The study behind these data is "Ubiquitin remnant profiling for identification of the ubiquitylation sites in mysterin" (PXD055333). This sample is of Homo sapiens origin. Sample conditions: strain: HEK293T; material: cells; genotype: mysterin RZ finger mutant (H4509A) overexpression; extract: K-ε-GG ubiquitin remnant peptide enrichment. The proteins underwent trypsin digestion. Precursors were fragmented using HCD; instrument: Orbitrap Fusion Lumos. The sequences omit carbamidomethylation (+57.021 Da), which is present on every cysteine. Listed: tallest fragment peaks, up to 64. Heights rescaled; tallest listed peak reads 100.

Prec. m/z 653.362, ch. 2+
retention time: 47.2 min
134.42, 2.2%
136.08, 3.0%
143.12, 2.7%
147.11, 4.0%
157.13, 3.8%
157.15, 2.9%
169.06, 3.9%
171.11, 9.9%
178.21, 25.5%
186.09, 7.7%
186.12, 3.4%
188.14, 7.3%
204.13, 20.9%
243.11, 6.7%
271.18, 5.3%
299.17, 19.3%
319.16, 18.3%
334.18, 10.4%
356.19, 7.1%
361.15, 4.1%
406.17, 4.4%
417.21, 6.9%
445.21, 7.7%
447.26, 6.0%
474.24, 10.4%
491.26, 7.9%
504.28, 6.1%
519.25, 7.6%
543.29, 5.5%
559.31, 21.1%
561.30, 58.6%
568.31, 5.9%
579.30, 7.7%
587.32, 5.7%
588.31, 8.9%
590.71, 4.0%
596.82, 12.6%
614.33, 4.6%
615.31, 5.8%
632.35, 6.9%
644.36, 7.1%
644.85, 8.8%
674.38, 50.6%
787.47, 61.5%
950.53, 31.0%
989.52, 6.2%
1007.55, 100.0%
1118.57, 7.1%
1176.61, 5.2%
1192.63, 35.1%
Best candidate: IGQGYLIK(gg)DGK
Estimated confidence: 0.99
Matched intensity: 85% | Backbone bonds with an ion: 10 of 10 | Measured neutral mass: 1304.709 Da | Order not shown by the fragments: none
Peak annotations:
imm Y 136.08
a2 143.12
y1 147.11
b2 171.11
int GQ 186.09
y2-H2O 186.12
y2 204.13
int GQG 243.11
a3 271.18
b3 299.17
y3 319.16
int GYL 334.18
b4 356.19
int GQGY 406.17
int GYLI 447.26
a5 491.26
y8++ 504.28
b5 519.25
y4-H2O 543.29
y9-H2O++ 559.31
y4 561.30
y9++ 568.31
y10-NH3++ 588.31
y10++ 596.82
b6-H2O 614.33
b6-NH3 615.31
b6 632.35
precursor-H2O++ 644.36
precursor-NH3++ 644.85
y5 674.38
y6 787.47
y7 950.53
y8 1007.55
y9-NH3 1118.57
y10 1192.63